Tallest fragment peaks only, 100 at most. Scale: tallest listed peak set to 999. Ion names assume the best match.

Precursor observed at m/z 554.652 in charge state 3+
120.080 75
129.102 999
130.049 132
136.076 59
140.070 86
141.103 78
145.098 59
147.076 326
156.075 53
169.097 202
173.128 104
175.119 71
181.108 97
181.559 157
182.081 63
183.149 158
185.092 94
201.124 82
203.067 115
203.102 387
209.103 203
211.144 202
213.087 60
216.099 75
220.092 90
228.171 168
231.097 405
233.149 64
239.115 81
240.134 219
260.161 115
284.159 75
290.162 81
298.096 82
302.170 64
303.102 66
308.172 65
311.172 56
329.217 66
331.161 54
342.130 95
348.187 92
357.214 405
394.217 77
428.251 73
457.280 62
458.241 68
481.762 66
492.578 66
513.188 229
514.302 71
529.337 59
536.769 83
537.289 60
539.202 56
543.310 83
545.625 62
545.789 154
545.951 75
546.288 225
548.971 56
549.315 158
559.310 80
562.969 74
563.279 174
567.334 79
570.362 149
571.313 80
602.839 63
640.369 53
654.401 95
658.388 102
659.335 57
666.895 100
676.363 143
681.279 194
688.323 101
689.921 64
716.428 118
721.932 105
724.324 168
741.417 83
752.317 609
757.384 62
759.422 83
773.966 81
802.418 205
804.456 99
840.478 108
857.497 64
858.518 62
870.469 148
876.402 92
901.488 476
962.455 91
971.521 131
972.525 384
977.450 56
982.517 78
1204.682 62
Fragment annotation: 231.097 [b_2], 357.214 [internal EVK], 203.102 [a_2], 563.279 [y_5], 676.363 [y_6], 716.428 [y_13^2], 203.067 [y_2-17], 840.478 [b_8-18], 721.932 [b_13^2], 666.895 [y_12^2], 804.456 [y_7], 348.187 [y_3], 220.092 [y_2], 741.417 [b_7-18], 759.422 [b_7], 559.310 [b_5], 394.217 [y_7-17^2], 329.217 [internal VKT], 302.170 [a_3], 1204.682 [y_11], 457.280 [internal KISQ], 213.087 [b_2-18], 659.335 [y_6-17], 548.971 [prec-17^3], 331.161 [y_3-17], 640.369 [b_6-18]
Candidate sequences:
- TEVKTVTVKISQKNS (99%)
Modifications: none; Formula: C71H128N20O25; Theoretical neutral mass: 1660.9359 Da; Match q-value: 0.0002

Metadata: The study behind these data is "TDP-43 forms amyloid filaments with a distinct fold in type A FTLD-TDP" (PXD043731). Sample source (organism): Homo sapiens. The study determines cryo-EM structures of assembled TDP-43 filaments from prefrontal cortex of individuals with type A FTLD-TDP. Mass spectrometry of the sarkosyl-insoluble, pronase-treated filament fraction was used to identify post-translational modifications of assembled TDP-43. The two runs are STAGE-tip fractions of chymotryptic digests; there is no control group. Peptides were produced with chymotrypsin as the protease. Fragment spectra were generated by HCD and measured on Orbitrap Eclipse.